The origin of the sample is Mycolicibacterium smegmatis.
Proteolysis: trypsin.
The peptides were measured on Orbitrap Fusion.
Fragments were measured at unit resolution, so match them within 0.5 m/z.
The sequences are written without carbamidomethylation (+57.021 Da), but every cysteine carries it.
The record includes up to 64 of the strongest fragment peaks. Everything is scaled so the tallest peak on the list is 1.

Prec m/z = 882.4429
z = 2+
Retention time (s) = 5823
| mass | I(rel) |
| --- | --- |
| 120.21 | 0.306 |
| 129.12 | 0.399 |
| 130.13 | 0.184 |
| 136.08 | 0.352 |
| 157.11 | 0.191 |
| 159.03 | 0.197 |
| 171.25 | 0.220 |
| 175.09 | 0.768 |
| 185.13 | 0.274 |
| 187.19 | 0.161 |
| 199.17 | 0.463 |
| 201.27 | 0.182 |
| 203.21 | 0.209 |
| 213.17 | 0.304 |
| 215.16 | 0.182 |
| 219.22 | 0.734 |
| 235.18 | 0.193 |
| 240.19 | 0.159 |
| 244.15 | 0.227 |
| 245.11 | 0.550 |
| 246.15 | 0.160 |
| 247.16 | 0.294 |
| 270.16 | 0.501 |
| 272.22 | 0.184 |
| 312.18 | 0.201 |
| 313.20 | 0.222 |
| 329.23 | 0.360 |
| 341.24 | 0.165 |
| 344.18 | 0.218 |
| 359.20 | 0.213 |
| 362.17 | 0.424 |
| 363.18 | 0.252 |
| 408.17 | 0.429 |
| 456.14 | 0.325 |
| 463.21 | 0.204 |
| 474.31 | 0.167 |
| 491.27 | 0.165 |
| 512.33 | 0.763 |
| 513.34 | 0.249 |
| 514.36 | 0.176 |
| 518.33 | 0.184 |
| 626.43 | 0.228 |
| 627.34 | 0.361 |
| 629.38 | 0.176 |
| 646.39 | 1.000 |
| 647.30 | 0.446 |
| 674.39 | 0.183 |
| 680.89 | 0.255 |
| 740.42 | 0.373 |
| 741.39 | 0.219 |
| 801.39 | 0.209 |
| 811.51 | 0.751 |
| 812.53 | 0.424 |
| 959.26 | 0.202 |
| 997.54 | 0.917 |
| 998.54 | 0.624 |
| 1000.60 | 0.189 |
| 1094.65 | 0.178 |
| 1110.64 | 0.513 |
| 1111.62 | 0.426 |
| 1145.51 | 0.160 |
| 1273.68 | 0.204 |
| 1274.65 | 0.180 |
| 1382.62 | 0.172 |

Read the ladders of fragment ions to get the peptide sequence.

Precursor record: m/z 882.4429 | charge 2+ | neutral mass 1762.871 Da.

y series, C-terminal residue first, counted from water plus a proton (19.018):
y1 175.09: +156.07 = R
y2 312.18: +137.09 = H
y4 512.33: +200.15 = a mass that would fit A + E, or L/I + S, or T + V
y5 627.34: +115.01 = D
y6 740.42: +113.08 = L/I
y7 811.51: +71.09 = A
y8 997.54: +186.03 = W
y9 1110.64: +113.10 = L/I
y10 1273.68: +163.04 = Y
Beyond the last y ion, up to the whole peptide (MH+): 490.20 = an unresolved gap

Take a proton (1.007) as the start and read the b series from the N-terminus:
b2 247.16: +246.15 = a mass that would fit D + M, or F + V, or M(+15.99) + V
b3 362.17: +115.01 = D
b4 491.27: +129.10 = E

Together the steps give <gap 246.15>DEYLWALD<gap 200.15>HR, with each open stretch written as its mass. L stands for leucine or isoleucine, which have the same mass.

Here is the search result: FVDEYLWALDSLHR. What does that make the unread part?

Gap 246.15 -> FV (246.137)
Gap 200.15 -> SL (200.116)
Whole peptide: calculated 1762.868 Da, measured 1762.871.

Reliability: 99%
Assigned peaks:
y8: 997.54
y1: 175.09
y4: 512.33
y7: 811.51
a2: 219.22
y8 isotope: 998.54
y9: 1110.64
y9 isotope: 1111.62
y7 isotope: 812.53
b3: 362.17
y6: 740.42
y5: 627.34
imm Y: 136.08
b2: 247.16
y4 isotope: 513.34
y6 isotope: 741.39
b3-H2O: 344.18
y10: 1273.68
a4: 463.21
y2: 312.18
imm W: 159.03
y1-H2O: 157.11
y10 isotope: 1274.65
b4: 491.27